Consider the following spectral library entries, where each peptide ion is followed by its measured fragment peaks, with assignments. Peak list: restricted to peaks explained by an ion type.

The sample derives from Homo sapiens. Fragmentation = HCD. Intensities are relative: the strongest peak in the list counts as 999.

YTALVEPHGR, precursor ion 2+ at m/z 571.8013
```text
110.072 [192] <imm H>
112.087 [57] <imm R-NH3>
136.076 [740] <imm Y>
145.097 [104] <internal TA-CO>
157.134 [148] <internal AL-CO>
158.093 [83] <y1-NH3>
173.092 [141] <internal TA>
175.119 [617] <y1>
185.129 [139] <internal AL>
185.165 [139] <internal LV-CO>
213.160 [109] <internal LV>
229.120 [53] <internal VE>
232.140 [85] <y2>
235.120 [76] <internal PH>
237.123 [423] <a2>
247.108 [671] <b2-H2O>
265.118 [171] <b2>
286.177 [110] <internal TAL>
318.145 [592] <b3-H2O>
336.156 [170] <b3>
404.229 [53] <y7 2+>
449.230 [139] <y4-NH3>
466.253 [999] <y4>
577.285 [118] <y5-H2O>
595.295 [520] <y5>
694.364 [778] <y6>
807.448 [357] <y7>
878.484 [679] <y8>
979.534 [141] <y9>
```
Reliability: firm, 99%

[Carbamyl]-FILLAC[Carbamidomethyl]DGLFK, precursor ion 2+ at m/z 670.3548
```text
120.080 [999] <imm F>
129.102 [397] <y1-H2O>
130.086 [107] <y1-NH3>
147.112 [205] <y1>
163.086 [323] <a1>
191.081 [690] <b1>
199.180 [108] <internal IL-CO>
227.174 [54] <internal IL>
276.171 [93] <a2>
294.179 [88] <y2>
304.164 [855] <b2>
417.249 [429] <b3>
464.284 [80] <y4>
530.329 [62] <b4>
810.378 [475] <y7>
923.452 [205] <y8>
1036.547 [164] <y9>
```
Reliability: firm, 99%

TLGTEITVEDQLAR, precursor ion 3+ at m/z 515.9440
```text
101.072 [57] <imm Q>
102.056 [278] <imm E>
159.077 [53] <internal GT>
173.128 [258] <internal TV-CO>
175.120 [435] <y1>
183.113 [57] <internal TV-H2O>
187.145 [705] <a2>
197.129 [54] <b2-H2O>
201.124 [221] <internal TV>
215.139 [327] <b2>
229.119 [167] <internal VE>
231.097 [45] <internal TE>
243.135 [56] <internal EI>
244.093 [73] <internal DQ>
246.157 [282] <y2>
359.239 [218] <y3>
373.206 [66] <b4>
470.270 [79] <y4-NH3>
484.238 [64] <b5-H2O>
487.298 [389] <y4>
502.251 [161] <b5>
585.292 [53] <y5-NH3>
597.325 [94] <b6-H2O>
602.328 [559] <y5>
713.358 [153] <y6-H2O>
714.373 [45] <y13-NH3 2+>
731.370 [999] <y6>
830.442 [278] <y7>
931.486 [284] <y8>
```
Reliability: firm, 99%

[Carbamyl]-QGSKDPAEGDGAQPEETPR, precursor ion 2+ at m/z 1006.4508
```text
158.092 [51] <y1-NH3>
172.071 [80] <b1>
175.119 [158] <y1>
216.133 [44] <internal SK>
229.093 [61] <b2>
244.128 [57] <internal KD>
255.144 [62] <y2-NH3>
272.171 [107] <y2>
373.219 [194] <y3>
388.183 [69] <internal GSKD>
542.220 [193] <b5-NH3>
559.247 [91] <b5>
728.352 [579] <y6>
984.472 [639] <y9>
1156.532 [337] <y11>
1285.551 [183] <y12>
1453.656 [788] <y14>
1454.651 [999] <y14 isotope>
1568.686 [112] <y15>
```
Reliability: firm, 99%

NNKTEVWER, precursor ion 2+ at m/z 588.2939
```text
175.119 [147] <y1>
212.066 [95] <b2-NH3>
213.087 [27] <internal TE-H2O>
229.093 [103] <b2>
231.097 [60] <internal TE>
243.145 [36] <internal NK>
304.161 [52] <y2>
340.160 [126] <b3-NH3>
357.187 [60] <b3>
440.225 [24] <b4-H2O>
441.211 [33] <b4-NH3>
458.234 [62] <b4>
465.739 [23] <y7-NH3 2+>
474.252 [210] <y7 2+>
490.245 [154] <y3>
522.757 [25] <y8-NH3 2+>
531.277 [81] <y8 2+>
569.262 [52] <b5-H2O>
579.781 [540] <parent-NH3 2+>
718.352 [362] <y5>
801.387 [95] <y6-H2O>
819.400 [999] <y6>
947.497 [229] <y7>
```
Reliability: firm, 99%